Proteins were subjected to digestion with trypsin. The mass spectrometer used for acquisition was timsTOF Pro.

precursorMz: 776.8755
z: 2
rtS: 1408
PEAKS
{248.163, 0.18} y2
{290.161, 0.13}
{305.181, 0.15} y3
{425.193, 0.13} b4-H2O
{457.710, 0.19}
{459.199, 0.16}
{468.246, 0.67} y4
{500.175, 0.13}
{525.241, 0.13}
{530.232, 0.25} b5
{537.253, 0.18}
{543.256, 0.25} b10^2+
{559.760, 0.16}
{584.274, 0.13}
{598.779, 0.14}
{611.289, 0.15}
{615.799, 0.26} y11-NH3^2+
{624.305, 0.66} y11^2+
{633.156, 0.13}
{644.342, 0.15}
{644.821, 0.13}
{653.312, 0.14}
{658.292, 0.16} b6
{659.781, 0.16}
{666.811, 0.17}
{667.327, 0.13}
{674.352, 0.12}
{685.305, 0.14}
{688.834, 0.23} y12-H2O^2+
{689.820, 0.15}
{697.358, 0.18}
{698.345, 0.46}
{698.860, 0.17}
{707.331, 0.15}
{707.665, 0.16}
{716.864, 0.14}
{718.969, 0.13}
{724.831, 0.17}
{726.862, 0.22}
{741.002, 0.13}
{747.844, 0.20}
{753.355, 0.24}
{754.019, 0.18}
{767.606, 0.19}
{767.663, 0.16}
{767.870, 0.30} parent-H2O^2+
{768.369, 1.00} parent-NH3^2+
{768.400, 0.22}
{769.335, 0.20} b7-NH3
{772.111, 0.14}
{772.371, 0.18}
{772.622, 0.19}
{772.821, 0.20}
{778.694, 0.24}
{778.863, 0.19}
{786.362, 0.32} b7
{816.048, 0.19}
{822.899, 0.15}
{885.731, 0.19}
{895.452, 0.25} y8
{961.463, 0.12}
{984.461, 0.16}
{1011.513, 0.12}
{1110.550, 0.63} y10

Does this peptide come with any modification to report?
None.

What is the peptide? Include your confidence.
1. GTFHSQQALDYGTK (prob. 0.99)

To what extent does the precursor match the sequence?
The error is +3.0 ppm, given a calculated m/z of 776.8732.

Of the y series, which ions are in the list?
y2, y3, y4, y8, y10 and y11.